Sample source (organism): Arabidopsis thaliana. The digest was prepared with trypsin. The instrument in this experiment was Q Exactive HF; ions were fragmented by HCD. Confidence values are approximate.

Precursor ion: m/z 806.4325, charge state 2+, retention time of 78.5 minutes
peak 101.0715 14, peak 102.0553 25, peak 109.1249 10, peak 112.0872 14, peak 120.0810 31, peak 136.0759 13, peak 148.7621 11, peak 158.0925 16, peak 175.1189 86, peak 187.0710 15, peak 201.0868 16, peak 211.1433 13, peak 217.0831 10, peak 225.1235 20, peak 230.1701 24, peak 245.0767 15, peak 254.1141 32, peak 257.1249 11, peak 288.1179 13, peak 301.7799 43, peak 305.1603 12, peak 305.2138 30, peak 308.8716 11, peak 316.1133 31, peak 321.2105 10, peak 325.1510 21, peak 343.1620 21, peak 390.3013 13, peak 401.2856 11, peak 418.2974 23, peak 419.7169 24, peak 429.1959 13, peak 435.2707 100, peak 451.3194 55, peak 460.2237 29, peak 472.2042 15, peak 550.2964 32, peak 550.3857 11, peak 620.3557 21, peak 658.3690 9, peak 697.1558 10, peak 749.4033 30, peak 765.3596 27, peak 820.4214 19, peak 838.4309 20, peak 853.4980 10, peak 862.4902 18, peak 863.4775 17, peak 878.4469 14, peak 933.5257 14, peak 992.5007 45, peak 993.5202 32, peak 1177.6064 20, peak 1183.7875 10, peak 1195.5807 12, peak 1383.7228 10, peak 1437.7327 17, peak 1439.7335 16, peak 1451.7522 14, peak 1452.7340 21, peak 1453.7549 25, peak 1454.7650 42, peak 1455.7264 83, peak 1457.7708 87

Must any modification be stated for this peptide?
Yes - a TMTpro tag on the N-terminus.

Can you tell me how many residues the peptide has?
Residues: 11.

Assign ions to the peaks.
  102.0553 immonium E
  112.0872 immonium R-NH3
  120.0810 immonium F
  158.0925 y1-NH3
  175.1189 y1
  305.1603 y2-NH3
  305.2138 cleaved tag
  316.1133 AED internal
  390.3013 a1
  418.2974 b1
  429.1959 DELA internal
  435.2707 y3
  550.2964 y4
  620.3557 b3
  749.4033 b4
  862.4902 b5
  863.4775 y7
  933.5257 b6
  992.5007 y8
  1177.6064 b8
  1437.7327 b10

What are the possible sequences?
(tmtpro)-LSDELAEDLFR
Match probability: 99%

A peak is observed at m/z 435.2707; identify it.
The peak at m/z 435.2707 is y3: the last 3 residues (LFR), charge 1+.

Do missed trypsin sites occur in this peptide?
Zero.

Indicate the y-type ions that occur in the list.
y1, y3, y4, y7 and y8.